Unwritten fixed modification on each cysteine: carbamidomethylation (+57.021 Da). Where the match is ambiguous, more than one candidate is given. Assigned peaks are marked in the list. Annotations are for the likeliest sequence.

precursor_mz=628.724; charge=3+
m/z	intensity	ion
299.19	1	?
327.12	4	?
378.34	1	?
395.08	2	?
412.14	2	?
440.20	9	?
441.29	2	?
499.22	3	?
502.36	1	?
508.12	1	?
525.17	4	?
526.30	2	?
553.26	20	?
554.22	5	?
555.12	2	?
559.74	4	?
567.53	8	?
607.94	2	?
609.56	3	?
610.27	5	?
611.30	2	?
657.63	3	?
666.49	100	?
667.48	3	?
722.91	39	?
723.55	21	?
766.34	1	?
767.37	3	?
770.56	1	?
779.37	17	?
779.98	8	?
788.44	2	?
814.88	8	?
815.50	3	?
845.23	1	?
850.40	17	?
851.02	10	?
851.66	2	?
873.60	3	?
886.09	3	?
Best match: unidentified

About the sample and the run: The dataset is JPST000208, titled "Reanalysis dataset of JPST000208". Organism: Homo sapiens. Sample details: material: cultured cells; health: colorectal cancer; mixed cell lines: SW480 (non-metastatic) and SW620 (metastatic). The digest was prepared with trypsin. The instrument in this experiment was LTQ Orbitrap Velos. Expect fragment mass errors of up to 0.5 m/z.